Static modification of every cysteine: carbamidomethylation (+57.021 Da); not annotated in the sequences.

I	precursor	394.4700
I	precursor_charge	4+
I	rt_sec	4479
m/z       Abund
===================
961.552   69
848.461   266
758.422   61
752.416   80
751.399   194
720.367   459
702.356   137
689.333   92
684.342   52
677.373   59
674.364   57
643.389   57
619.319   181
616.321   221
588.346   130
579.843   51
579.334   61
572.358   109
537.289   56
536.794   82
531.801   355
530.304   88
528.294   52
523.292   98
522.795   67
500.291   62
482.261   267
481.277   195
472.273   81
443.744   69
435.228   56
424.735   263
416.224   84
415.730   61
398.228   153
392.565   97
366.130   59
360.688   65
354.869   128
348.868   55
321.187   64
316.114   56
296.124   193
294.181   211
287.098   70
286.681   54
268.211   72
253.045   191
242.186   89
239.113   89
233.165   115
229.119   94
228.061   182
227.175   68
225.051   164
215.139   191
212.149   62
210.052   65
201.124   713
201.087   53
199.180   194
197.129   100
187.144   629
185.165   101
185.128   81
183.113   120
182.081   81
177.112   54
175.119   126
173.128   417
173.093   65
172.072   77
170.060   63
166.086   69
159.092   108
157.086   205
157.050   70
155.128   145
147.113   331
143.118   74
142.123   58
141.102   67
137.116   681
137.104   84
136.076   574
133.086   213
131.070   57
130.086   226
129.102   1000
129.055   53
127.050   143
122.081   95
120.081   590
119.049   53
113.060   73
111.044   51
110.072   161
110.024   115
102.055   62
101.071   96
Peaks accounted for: 110.072 immonium H, 120.081 immonium F, 129.102 y1-H2O, 130.086 y1-NH3, 147.113 y1, 172.072 b2, 287.098 b3, 294.181 y2, 321.187 y8³⁺, 354.869 y9³⁺, 360.688 y6²⁺, 392.565 y10³⁺, 415.730 y7-H2O²⁺, 416.224 y7-NH3²⁺, 424.735 y7²⁺, 472.273 y8-H2O²⁺, 481.277 y8²⁺, 482.261 y4, 522.795 y9-H2O²⁺, 523.292 y9-NH3²⁺, 531.801 y9²⁺, 579.334 y10-H2O²⁺, 588.346 y10²⁺, 619.319 y5, 702.356 y6-H2O, 720.367 y6, 848.461 y7, 961.552 y8
Match: NGDILTLKTHSTFK 99%
Molecular formula: C70H115N19O22
Monoisotopic mass: 1573.8464 Da
Bond coverage: 11 of 13
From protein: Fatty acid-binding protein, heart (FABP3, P05413)
Location: 46-59
Protein's organism: Homo sapiens
Order not fixed by the main ion series: N1-G2, S11-T12

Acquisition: Derived from Homo sapiens. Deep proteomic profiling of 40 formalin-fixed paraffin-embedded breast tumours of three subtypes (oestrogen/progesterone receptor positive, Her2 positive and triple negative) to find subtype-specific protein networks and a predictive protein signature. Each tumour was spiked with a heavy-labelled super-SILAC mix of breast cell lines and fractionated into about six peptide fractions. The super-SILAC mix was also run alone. Experimental condition: material: breast tumour tissue (FFPE) spiked with super-SILAC mix. Proteins were digested with trypsin. Fragmentation method: HCD.